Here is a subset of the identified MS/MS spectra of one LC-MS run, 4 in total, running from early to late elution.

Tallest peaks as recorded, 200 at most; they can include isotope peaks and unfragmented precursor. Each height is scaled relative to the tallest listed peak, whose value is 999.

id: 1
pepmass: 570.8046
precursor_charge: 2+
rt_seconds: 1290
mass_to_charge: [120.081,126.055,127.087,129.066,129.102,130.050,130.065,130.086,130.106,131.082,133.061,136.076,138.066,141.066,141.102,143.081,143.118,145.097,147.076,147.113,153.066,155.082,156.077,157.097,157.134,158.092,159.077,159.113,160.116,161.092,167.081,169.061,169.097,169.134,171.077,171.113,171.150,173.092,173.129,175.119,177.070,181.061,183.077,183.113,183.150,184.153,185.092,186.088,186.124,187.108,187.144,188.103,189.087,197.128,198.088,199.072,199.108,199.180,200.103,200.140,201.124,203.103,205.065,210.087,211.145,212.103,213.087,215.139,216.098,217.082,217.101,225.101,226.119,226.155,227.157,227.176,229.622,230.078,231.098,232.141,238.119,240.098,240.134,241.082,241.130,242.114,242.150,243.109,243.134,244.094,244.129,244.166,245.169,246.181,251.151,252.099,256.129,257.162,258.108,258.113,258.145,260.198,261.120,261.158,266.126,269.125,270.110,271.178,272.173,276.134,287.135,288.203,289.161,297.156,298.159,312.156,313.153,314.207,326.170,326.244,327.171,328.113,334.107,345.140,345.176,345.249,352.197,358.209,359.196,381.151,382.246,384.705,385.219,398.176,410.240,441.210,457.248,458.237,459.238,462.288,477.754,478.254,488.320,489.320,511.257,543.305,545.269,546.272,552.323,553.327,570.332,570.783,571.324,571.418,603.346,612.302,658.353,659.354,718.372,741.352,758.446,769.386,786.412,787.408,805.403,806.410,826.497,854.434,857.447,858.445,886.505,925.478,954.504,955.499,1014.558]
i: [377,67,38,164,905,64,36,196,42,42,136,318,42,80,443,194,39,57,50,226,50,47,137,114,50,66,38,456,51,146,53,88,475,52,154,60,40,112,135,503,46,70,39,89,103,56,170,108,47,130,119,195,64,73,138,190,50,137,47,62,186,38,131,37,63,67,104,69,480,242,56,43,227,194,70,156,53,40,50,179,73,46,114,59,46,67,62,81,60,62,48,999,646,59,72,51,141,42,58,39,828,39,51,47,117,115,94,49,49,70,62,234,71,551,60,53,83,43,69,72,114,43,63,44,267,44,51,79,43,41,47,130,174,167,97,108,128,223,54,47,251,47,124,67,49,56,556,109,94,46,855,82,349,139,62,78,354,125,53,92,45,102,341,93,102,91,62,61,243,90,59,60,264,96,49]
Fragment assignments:
ion	m/z
y1	175.119
y2	232.141
y4	458.237
y5	545.269
y6	658.353
y7	786.412
y8	857.447
y9	954.504
y9^2	477.754
b2	187.108
y1-17	158.092
y4-17	441.210
y7-17	769.386
y7-18^2	384.705
b2-18	169.097
a2	159.113
internal-PAQ	297.156
internal-PAQI	410.240
a2 13C	160.116
internal-PAQ 13C	298.159
y4 13C	459.238
y9^2 13C	478.254
y5 13C	546.272
y6 13C	659.354
y8 13C	858.445
y9 13C	955.499
What it could be:
1. SVPAQISPEGR - confident, 99%
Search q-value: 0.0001

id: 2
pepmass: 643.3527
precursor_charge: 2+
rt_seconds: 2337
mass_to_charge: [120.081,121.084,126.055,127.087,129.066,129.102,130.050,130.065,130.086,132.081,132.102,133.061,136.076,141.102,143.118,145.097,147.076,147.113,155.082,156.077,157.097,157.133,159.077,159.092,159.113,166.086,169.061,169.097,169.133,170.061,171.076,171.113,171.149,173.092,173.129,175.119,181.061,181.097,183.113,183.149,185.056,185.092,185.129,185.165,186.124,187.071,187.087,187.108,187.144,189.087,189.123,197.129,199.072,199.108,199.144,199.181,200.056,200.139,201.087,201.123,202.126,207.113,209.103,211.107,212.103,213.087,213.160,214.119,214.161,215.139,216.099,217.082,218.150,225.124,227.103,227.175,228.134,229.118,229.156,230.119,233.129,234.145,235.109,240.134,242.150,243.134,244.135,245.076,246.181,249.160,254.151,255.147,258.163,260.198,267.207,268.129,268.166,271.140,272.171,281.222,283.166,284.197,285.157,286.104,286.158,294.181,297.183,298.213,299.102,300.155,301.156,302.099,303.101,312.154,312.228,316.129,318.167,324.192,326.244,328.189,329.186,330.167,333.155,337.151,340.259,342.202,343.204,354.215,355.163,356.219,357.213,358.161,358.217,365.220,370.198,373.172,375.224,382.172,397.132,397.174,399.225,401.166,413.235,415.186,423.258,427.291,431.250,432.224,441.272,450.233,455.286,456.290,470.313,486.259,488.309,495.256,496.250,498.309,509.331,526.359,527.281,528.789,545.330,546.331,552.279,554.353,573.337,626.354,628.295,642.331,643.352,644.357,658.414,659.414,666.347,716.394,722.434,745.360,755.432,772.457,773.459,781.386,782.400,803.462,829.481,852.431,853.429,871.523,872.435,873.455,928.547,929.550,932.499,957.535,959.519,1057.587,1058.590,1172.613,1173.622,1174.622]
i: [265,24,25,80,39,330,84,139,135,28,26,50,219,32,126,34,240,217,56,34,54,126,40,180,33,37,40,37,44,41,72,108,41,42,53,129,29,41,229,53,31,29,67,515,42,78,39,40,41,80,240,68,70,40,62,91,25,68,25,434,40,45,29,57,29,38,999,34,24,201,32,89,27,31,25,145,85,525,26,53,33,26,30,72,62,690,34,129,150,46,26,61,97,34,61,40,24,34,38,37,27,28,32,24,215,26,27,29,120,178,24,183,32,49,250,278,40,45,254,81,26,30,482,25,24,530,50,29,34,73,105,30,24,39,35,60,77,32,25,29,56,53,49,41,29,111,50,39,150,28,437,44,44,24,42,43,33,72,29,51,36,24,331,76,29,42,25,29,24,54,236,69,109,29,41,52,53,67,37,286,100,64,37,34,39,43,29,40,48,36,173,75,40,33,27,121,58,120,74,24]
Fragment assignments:
ion	m/z
y1	147.113
y2	246.181
y3	375.224
y4	488.309
y5	545.330
y6	658.414
y7	772.457
y8	871.523
y9	928.547
y10	1057.587
y11	1172.613
b2	229.118
b3	358.161
b4	415.186
b6	628.295
y1-18	129.102
y1-17	130.086
y2-17	229.156
y3-18	357.213
y7-17	755.432
b2-18	211.107
b4-18	397.174
a2	201.123
a3	330.167
precursor^2	643.352
internal-GVN	271.140
internal-IGL	284.197
internal-NIG	285.157
internal-GLE	300.155
internal-DEG	302.099
internal-LEV-18	324.192
internal-LEV	342.202
internal-GLEV	399.225
internal-DEGV	401.166
a2 13C	202.126
b2 13C	230.119
internal-GLE 13C	301.156
internal-DEG 13C	303.101
internal-LEV 13C	343.204
y3-18 13C	358.217
y5 13C	546.331
y6 13C	659.414
y7 13C	773.459
y9 13C	929.550
y10 13C	1058.590
y11 13C	1173.622
y11 13C2	1174.622
What it could be:
1. IDEGVNIGLEVK - confident, 99%
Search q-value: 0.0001

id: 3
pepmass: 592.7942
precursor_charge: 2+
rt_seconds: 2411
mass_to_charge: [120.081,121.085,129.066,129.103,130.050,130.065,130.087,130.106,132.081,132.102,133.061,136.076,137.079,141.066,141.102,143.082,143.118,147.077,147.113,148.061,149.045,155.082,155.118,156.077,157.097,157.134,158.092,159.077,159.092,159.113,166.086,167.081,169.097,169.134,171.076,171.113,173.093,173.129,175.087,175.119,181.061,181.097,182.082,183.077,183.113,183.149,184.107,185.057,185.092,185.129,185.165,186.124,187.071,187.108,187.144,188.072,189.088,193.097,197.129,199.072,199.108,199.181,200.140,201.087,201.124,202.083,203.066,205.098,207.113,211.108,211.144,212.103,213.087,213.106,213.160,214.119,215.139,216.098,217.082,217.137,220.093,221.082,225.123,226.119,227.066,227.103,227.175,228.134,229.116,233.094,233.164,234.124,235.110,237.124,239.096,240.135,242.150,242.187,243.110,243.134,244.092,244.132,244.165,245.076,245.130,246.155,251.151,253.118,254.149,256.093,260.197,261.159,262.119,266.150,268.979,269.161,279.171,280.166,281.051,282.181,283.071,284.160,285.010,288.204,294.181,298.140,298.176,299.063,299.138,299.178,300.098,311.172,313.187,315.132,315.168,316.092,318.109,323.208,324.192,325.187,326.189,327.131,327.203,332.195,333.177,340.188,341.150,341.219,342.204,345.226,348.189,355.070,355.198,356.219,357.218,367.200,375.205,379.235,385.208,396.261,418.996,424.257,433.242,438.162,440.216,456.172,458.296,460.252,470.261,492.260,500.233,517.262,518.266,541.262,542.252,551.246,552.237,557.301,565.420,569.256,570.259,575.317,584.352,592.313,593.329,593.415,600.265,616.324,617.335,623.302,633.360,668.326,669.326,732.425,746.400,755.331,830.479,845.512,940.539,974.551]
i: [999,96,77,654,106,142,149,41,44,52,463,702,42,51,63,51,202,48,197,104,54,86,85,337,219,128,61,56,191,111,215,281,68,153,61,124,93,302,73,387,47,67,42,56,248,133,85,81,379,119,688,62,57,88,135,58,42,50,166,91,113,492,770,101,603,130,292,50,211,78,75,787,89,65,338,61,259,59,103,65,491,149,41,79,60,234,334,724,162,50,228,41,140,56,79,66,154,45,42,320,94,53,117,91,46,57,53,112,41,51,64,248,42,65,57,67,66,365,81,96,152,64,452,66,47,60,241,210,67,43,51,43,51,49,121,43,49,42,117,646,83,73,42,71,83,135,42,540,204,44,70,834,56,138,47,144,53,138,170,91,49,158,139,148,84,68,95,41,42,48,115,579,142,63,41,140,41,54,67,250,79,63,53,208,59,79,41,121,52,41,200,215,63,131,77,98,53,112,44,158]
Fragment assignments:
ion	m/z
y1	133.061
y2	220.093
y3	333.177
y5	517.262
y6	616.324
b2	245.076
b4	456.172
b5	569.256
b6	668.326
y2-18	202.083
y2-17	203.066
y3-18	315.168
y5-17	500.233
b2-18	227.066
b4-18	438.162
b5-18	551.246
a2	217.082
a5	541.262
y5 13C	518.266
b5 13C	570.259
b6 13C	669.326
What it could be:
1. EDPNLVPSISN - fairly confident, 90%
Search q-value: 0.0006

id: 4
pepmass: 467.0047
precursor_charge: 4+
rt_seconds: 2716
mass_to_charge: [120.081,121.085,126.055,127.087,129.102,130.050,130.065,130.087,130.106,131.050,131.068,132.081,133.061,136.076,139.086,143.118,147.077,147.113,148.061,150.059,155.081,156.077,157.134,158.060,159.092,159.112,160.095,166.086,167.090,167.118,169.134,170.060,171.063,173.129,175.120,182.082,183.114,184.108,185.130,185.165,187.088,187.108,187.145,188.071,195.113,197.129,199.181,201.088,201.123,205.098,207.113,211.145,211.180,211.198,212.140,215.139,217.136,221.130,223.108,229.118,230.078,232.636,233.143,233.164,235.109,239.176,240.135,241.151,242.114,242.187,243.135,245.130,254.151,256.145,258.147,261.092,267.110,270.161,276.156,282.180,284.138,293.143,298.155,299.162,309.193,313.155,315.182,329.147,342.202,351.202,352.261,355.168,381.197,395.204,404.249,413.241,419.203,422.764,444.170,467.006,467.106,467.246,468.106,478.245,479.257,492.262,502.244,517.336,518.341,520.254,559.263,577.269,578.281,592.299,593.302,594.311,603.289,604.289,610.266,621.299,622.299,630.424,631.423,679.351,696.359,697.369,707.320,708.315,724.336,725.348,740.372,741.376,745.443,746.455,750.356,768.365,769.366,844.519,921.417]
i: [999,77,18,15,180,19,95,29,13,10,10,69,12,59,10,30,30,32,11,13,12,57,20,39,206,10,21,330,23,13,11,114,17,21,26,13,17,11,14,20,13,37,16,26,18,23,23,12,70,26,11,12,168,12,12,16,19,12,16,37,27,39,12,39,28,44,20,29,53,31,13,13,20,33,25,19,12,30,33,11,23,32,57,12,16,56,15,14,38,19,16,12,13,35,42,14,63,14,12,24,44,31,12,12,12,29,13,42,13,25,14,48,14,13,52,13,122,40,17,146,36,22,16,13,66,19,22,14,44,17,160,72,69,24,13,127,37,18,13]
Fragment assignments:
ion	m/z
y1	147.113
y2	276.156
y3	404.249
y4	517.336
y5	630.424
y6	745.443
y7	844.519
y7^2	422.764
y7^3	282.180
b2	315.182
y1-18	129.102
y1-17	130.087
y2-18	258.147
b2-17	298.155
b3-17	395.204
b4-17	492.262
b8-18^2	502.244
precursor^4	467.006
imm W	159.092
imm W 13C	160.095
y4 13C	518.341
y5 13C	631.423
What it could be:
1. WKPPPWNDVDILKEK - fairly confident, 90%
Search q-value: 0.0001

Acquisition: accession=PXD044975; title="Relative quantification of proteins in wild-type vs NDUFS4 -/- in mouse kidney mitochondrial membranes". Sample origin: Mus musculus. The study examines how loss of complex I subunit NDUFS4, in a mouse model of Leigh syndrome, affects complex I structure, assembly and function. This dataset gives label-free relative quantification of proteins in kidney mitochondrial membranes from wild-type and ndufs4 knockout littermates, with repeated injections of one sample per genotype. Sample details: material: kidney mitochondrial membranes; genotype: Ndufs4 knockout (-/-); health: Leigh syndrome model; time: age 4-5 weeks. Proteolytic enzyme: trypsin. Acquired on Q Exactive HF with HCD.